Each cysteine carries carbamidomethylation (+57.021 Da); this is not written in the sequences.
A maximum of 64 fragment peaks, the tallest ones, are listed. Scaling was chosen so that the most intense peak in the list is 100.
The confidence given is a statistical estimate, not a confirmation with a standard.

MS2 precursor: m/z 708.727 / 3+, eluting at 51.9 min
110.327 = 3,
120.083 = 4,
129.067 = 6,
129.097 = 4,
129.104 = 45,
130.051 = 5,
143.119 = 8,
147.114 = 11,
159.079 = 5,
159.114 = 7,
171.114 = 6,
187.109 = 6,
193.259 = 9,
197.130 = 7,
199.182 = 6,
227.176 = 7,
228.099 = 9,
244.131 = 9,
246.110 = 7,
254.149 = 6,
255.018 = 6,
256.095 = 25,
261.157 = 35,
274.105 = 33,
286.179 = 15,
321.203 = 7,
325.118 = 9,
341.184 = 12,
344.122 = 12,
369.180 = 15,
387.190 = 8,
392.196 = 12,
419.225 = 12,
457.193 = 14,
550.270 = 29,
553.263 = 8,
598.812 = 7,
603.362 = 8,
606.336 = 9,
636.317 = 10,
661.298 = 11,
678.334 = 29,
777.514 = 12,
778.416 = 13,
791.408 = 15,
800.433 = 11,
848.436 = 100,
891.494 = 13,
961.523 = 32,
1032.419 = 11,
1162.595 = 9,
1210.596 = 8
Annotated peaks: y1 +K (147.114); y2 +N (261.157); y4 +GT (419.225); y5 +M (550.270); y6 +Q (678.334); y7 +L (791.408); y8 +G (848.436); y9 +I (961.523); y1-H2O (129.104); y2-NH3 (244.131); y6-NH3 (661.298); y16-H2O++ (891.494); IG-CO internal (143.119); GT internal (159.079); IG internal (171.114); II-CO internal (199.182); II internal (227.176)
Putative peptide: [+42.0106]-PGKLREGRNIIGLQMGTNK
ID confidence: 90%
Not ruled out: none
PTMs: acetylation on the N-terminus; Intensity explained: 52%; Backbone bonds with an ion: 8 of 18; Protein: Calponin-1 (CNN1, P51911); Residues: 154-172; Residues whose order the peaks leave open: P1-I10, G16-T17

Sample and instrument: The sample was obtained from Homo sapiens. Precursor fragmentation: HCD.